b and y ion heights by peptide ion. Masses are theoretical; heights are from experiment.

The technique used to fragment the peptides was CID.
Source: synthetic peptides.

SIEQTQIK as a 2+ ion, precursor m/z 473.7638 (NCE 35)
746.404 (100) [y6]
201.123 (28) [b2]
617.362 (20) [y5]
373.706 (16) [y6++]
800.415 (10) [b7]
489.303 (9) [y4]
260.197 (8) [y2]
330.166 (7) [b3]
388.255 (4) [y3]
687.331 (4) [b6]
147.113 (4) [y1]
458.225 (3) [b4]
559.272 (3) [b5]
430.248 (2) [y7++]

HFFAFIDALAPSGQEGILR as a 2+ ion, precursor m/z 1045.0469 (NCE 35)
956.516 (100) [y9]
1133.578 (80) [b10]
1027.553 (63) [y10]
1062.541 (33) [b9]
1326.701 (21) [y13]
1211.674 (21) [y12]
949.457 (19) [b8]
878.420 (16) [b7]
1140.637 (16) [y11]
763.393 (14) [b6]
1439.785 (10) [y14]
1804.959 (9) [y17]
1657.891 (7) [y16]
650.309 (5) [b5]
1586.854 (5) [y15]
859.463 (5) [y8]
772.431 (4) [y7]
458.309 (3) [y4]
503.240 (3) [b4]
1801.891 (2) [b17]
587.351 (2) [y5]
1631.785 (1) [b15]
1230.631 (1) [b11]
1502.743 (1) [b14]
1317.663 (1) [b12]
432.203 (1) [b3]
715.410 (1) [y6]
901.449 (1) [b17++]
606.341 (1) [y12++]
1952.028 (1) [y18]
687.846 (1) [b13++]
720.396 (1) [y14++]
401.287 (1) [y3]
816.396 (1) [b15++]
829.449 (1) [y16++]
514.280 (1) [y10++]
1374.684 (1) [b13]
751.875 (1) [b14++]
531.774 (1) [b9++]

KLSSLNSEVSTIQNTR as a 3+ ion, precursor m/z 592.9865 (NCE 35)
518.268 (100) [y4]
630.346 (45) [b12++]
631.352 (37) [y5]
694.375 (34) [b13++]
819.432 (29) [y7]
390.210 (28) [y3]
479.764 (23) [b9++]
573.804 (19) [b11++]
732.400 (18) [y6]
859.452 (16) [b8]
410.220 (16) [y7++]
958.520 (16) [b9]
523.280 (15) [b10++]
751.396 (14) [b14++]
430.230 (10) [b8++]
459.754 (9) [y8++]
801.920 (8) [b15++]
366.704 (7) [y6++]
316.180 (6) [y5++]
276.167 (6) [y2]
1146.600 (5) [b11]
1045.552 (5) [b10]
918.500 (5) [y8]
529.334 (4) [b5]
643.377 (3) [b6]
567.791 (2) [y10++]
416.250 (2) [b4]
730.409 (2) [b7]
1259.684 (2) [b12]
259.638 (2) [y4++]
824.929 (2) [y15++]
768.387 (1) [y14++]
242.186 (1) [b2]
329.218 (1) [b3]
175.119 (1) [y1]
365.708 (1) [b7++]
1047.543 (1) [y9]
624.813 (1) [y11++]
724.871 (1) [y13++]
681.355 (1) [y12++]
322.192 (1) [b6++]
265.171 (1) [b5++]
1134.575 (1) [y10]
1248.618 (1) [y11]

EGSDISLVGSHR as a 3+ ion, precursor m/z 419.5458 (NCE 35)
378.212 (100) [y7++]
434.754 (19) [y8++]
456.231 (13) [y4]
535.783 (7) [y10++]
492.267 (7) [y9++]
334.696 (5) [y6++]
228.619 (4) [y4++]
278.154 (4) [y5++]
555.300 (1) [y5]
564.294 (1) [y11++]
399.210 (1) [y3]
175.119 (1) [y1]
589.246 (1) [b6]
156.593 (1) [y2++]
187.071 (1) [b2]
389.130 (1) [b4]
312.178 (1) [y2]
668.384 (1) [y6]
541.759 (1) [b11++]
502.214 (1) [b5]
274.103 (1) [b3]
702.330 (1) [b7]
200.109 (1) [y3++]
755.416 (1) [y7]
868.500 (1) [y8]

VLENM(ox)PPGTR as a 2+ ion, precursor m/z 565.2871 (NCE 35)
527.294 (100) [y5]
917.415 (44) [y8]
603.281 (31) [b5]
788.372 (24) [y7]
459.211 (21) [y8++]
515.753 (15) [y9++]
213.160 (15) [b2]
674.329 (12) [y6]
430.241 (10) [y4]
342.202 (5) [b3]
456.245 (4) [b4]
333.188 (3) [y3]
700.333 (3) [b6]
394.690 (2) [y7++]
955.455 (2) [b9]
337.668 (2) [y6++]
175.119 (2) [y1]
276.167 (1) [y2]
854.408 (1) [b8]
1030.499 (1) [y9]
797.386 (1) [b7]
264.150 (1) [y5++]

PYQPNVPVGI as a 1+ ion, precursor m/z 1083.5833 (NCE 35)
699.346 (100) [b6]
695.409 (41) [y7]
895.467 (14) [b8]
389.182 (13) [b3]
385.245 (11) [y4]
823.467 (8) [y8]
952.489 (6) [b9]
600.278 (4) [b5]
484.313 (3) [y5]
796.399 (2) [b7]
486.235 (1) [b4]
986.531 (1) [y9]
598.356 (1) [y6]

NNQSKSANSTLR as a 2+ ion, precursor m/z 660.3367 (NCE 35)
748.395 (100) [y7]
963.522 (48) [y9]
603.315 (45) [y11++]
876.490 (32) [y8]
546.294 (24) [y10++]
590.326 (23) [y5]
444.184 (22) [b4]
476.283 (16) [y4]
1091.580 (15) [y10]
357.152 (14) [b3]
573.281 (14) [b11++]
389.251 (12) [y3]
288.203 (11) [y2]
482.265 (11) [y9++]
1032.470 (11) [b10]
1145.555 (10) [b11]
730.348 (10) [b7]
229.093 (9) [b2]
572.279 (9) [b5]
931.423 (7) [b9]
330.159 (4) [b6++]
844.391 (3) [b8]
331.185 (3) [y6++]
466.215 (3) [b9++]
422.699 (2) [b8++]
1205.623 (1) [y11]
661.363 (1) [y6]

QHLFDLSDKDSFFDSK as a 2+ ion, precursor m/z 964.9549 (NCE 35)
956.447 (100) [b8]
1288.606 (10) [y11]
730.341 (10) [y6]
973.463 (7) [y8]
1175.521 (6) [y10]
845.368 (4) [y7]
900.926 (3) [y15++]
832.396 (3) [y14++]
1403.633 (3) [y12]
1550.701 (3) [y13]
891.902 (2) [b15++]
848.386 (2) [b14++]
1663.785 (2) [y14]
754.388 (2) [b6]
496.240 (2) [y4]
643.309 (2) [y5]
1199.569 (2) [b10]
1088.490 (2) [y9]
1695.765 (1) [b14]
349.172 (1) [y3]
775.854 (1) [y13++]
841.420 (1) [b7]
641.304 (1) [b5]
379.209 (1) [b3]
588.264 (1) [y10++]
1084.542 (1) [b9]
1433.670 (1) [b12]
790.873 (1) [b13++]
526.277 (1) [b4]
487.235 (1) [y8++]
1286.601 (1) [b11]
1580.738 (1) [b13]
717.338 (1) [b12++]
600.288 (1) [b10++]
702.320 (1) [y12++]
1782.797 (1) [b15]

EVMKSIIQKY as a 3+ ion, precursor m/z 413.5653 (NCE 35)
551.319 (100) [y4]
276.163 (32) [y4++]
438.235 (28) [y3]
505.789 (12) [y8++]
440.269 (10) [y7++]
182.081 (9) [y1]
529.307 (7) [b9++]
310.176 (3) [y2]
219.621 (2) [y3++]
376.221 (2) [y6++]
229.118 (2) [b2]
332.705 (1) [y5++]
664.403 (1) [y5]
688.370 (1) [b6]
555.323 (1) [y9++]
344.689 (1) [b6++]
465.260 (1) [b8++]
360.159 (1) [b3]
288.147 (1) [b5++]
751.435 (1) [y6]
488.254 (1) [b4]
244.631 (1) [b4++]
575.286 (1) [b5]
929.512 (1) [b8]
801.454 (1) [b7]
879.530 (1) [y7]

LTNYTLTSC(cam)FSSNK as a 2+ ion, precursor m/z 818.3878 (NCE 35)
930.399 (100) [y8]
1144.530 (64) [y10]
829.351 (64) [y7]
1043.483 (54) [y9]
742.319 (30) [y6]
706.377 (20) [b6]
435.220 (18) [y4]
582.288 (15) [y5]
1307.594 (15) [y11]
492.245 (12) [b4]
711.322 (12) [y12++]
593.293 (12) [b5]
1421.637 (10) [y12]
807.425 (10) [b7]
348.188 (9) [y3]
1288.588 (8) [b11]
1201.556 (8) [b10]
894.457 (7) [b8]
1489.663 (5) [b13]
761.846 (5) [y13++]
329.182 (4) [b3]
1054.487 (3) [b9]
1375.620 (3) [b12]
261.156 (3) [y2]
654.300 (1) [y11++]
1522.684 (1) [y13]
415.179 (1) [y7++]
522.245 (1) [y9++]

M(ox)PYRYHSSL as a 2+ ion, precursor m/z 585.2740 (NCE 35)
476.211 (100) [b7++]
432.695 (58) [b6++]
519.727 (52) [b8++]
864.382 (47) [b6]
727.323 (15) [b5]
762.389 (11) [y6]
443.225 (10) [y4]
463.230 (10) [y7++]
564.260 (9) [b4]
925.453 (8) [y7]
306.166 (8) [y3]
951.414 (6) [b7]
606.288 (5) [y5]
408.159 (5) [b3]
1022.505 (5) [y8]
219.134 (3) [y2]
364.165 (3) [b5++]
245.095 (3) [b2]
381.698 (1) [y6++]
1038.446 (1) [b8]
303.648 (1) [y5++]